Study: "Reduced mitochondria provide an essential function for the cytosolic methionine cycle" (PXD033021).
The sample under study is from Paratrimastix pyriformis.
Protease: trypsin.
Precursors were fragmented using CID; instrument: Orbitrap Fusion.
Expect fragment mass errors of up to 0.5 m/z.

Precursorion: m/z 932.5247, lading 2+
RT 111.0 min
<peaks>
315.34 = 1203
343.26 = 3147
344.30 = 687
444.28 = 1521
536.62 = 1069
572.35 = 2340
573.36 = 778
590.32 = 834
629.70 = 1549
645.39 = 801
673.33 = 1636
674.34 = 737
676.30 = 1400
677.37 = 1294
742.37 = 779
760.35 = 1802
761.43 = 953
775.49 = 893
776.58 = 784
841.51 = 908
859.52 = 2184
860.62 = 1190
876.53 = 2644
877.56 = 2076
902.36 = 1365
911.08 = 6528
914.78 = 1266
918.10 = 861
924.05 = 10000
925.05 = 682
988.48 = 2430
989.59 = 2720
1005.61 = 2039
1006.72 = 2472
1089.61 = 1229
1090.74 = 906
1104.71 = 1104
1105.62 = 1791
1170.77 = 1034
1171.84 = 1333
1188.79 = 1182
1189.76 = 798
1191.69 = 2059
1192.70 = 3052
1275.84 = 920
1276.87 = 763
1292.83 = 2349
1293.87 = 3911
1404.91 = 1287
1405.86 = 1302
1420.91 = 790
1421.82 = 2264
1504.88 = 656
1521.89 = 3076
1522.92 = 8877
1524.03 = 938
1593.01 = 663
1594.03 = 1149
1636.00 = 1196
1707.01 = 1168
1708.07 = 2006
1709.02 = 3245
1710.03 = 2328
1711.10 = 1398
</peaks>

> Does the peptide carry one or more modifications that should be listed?
Yes, a TMT 6/10/11-plex tag on the N-terminus.

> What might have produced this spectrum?
[TMT6plex]-LTQTSVETVSFVAPR [99%]

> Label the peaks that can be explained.
315.34 (a(1)); 343.26 (y(3) or b(1)); 444.28 (b(2)); 572.35 (b(3)); 573.36 (b(3) isotope); 645.39 (a(4)); 673.33 (b(4)); 674.34 (b(4) isotope); 676.30 (y(6)); 742.37 (b(5)-H2O); 760.35 (b(5)); 761.43 (b(5) isotope); 775.49 (y(7)); 841.51 (b(6)-H2O); 859.52 (b(6)); 860.62 (b(6) isotope); 876.53 (y(8)); 988.48 (b(7) or y(9)-NH3); 1005.61 (y(9)); 1089.61 (b(8)); 1090.74 (b(8) isotope); 1104.71 (y(10)); 1170.77 (b(9)-H2O); 1188.79 (b(9)); 1189.76 (b(9) isotope); 1191.69 (y(11)); 1275.84 (b(10)); 1276.87 (b(10) isotope); 1292.83 (y(12)); 1405.86 (b(11)-NH3); 1420.91 (y(13)); 1521.89 (y(14) or b(12)); 1593.01 (b(13))

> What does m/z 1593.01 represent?
m/z 1593.01 = b(13); the first 13 residues (LTQTSVETVSFVA), charge 1+.

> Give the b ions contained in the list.
b2, b3, b4, b5, b6, b8, b9, b10 and b13.